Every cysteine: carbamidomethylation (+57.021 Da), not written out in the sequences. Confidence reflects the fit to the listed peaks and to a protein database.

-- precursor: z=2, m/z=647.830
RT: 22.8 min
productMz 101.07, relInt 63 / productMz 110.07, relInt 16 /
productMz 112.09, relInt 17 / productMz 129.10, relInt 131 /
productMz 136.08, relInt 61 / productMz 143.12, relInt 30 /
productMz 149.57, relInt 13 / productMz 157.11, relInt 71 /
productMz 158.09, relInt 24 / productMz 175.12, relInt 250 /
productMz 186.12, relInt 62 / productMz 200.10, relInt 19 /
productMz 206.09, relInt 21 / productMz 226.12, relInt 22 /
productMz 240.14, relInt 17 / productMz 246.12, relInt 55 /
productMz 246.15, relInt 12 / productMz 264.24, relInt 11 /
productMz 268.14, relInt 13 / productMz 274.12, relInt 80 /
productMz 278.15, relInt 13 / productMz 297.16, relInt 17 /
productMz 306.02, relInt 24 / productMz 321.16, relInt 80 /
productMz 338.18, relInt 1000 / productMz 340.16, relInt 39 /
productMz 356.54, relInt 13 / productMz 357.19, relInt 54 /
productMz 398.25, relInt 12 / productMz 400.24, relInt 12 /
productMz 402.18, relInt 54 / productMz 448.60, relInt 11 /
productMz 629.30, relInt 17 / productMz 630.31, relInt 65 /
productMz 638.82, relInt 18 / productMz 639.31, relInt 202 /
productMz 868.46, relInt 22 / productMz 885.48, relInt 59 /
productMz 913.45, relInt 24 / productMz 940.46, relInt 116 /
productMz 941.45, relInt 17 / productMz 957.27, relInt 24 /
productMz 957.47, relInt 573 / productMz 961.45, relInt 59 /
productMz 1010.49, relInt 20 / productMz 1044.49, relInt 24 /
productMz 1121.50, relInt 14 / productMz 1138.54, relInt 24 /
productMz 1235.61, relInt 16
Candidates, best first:
* RQITQNTDYR 99%
Modifications: none
Chemical formula: C53H87N19O19
Monoisotopic mass: 1293.6426 Da
Share of listed intensity explained: 67%
Bond coverage: 5 of 9
From protein: Golgi apparatus protein 1 (GLG1, Q92896)
Position in protein: 924-933
Annotated peaks: 338.18 -> y2, 957.47 -> b8, 175.12 -> y1, 639.31 -> precursor-NH3²⁺, 321.16 -> y2-NH3, 157.11 -> y1-H2O, 101.07 -> Q immonium, 136.08 -> Y immonium, 158.09 -> y1-NH3, 1138.54 -> y9, 1010.49 -> y8, 638.82 -> precursor-H2O²⁺, 112.09 -> R-NH3 immonium, 268.14 -> b2-NH3, 398.25 -> b3

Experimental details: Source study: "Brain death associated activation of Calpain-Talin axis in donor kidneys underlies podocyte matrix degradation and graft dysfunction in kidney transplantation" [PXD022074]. Derived from Homo sapiens. Proteins were cut into peptides with trypsin. MS/MS acquired on Q Exactive HF.